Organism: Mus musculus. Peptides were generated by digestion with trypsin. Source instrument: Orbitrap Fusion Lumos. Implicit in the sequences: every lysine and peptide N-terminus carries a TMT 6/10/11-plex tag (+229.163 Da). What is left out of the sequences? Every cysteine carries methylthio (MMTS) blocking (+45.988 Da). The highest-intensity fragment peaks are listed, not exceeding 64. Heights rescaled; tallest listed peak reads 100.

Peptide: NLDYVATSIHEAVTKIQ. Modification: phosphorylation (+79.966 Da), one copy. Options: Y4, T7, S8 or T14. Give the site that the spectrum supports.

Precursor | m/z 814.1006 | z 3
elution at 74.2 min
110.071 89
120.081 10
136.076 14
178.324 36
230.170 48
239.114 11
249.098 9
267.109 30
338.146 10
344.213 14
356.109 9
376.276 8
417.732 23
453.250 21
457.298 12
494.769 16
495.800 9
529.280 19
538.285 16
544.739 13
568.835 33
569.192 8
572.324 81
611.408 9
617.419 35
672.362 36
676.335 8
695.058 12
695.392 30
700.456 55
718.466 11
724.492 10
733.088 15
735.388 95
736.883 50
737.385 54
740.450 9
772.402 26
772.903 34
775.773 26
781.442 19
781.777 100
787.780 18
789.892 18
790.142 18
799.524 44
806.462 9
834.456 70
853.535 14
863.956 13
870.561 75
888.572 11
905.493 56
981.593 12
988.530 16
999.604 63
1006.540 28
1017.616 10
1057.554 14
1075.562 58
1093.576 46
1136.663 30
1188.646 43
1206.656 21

The modification is placed on T14, which gives NLDYVATSIHEAVT[+79.9663]KIQ. When tested against b10^2 at 672.362, b11^2 at 736.883 and b8 at 1093.576, the placement at T14 holds and the placement at S8 does not. Putting the modification on T14 matches b10^2 at 672.362, b11^2 at 736.883 and b8 at 1093.576; putting it on T7 does not. Supporting ion data: b4 at 735.388, b5 at 834.456 and b6 at 905.493. Fit: T14, not Y4.

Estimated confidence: almost certain
Labelled peaks: 617.419 y3, 344.213 b1, 457.298 b2, 572.324 b3, 735.388 b4, 834.456 b5, 905.493 b6, 1006.540 b7, 1093.576 b8, 1206.656 b9, 672.362 b10^2, 736.883 b11^2, 772.402 b12^2, 700.456 y4-H3PO4, 799.524 y5-H3PO4, 870.561 y6-H3PO4, 999.604 y7-H3PO4, 1136.663 y8-H3PO4, 568.835 y8-H3PO4^2, 988.530 b7-H2O, 1075.562 b8-H2O, 1188.646 b9-H2O, 806.462 a5, 781.442 parent-H3PO4^3, 239.114 internal HE-CO, 249.098 internal HE-H2O, 267.109 internal HE, 338.146 internal HEA, 110.071 imm. H, 136.076 imm. Y, 230.170 whole tag, 737.385 b11^2+i, 772.903 b12^2+i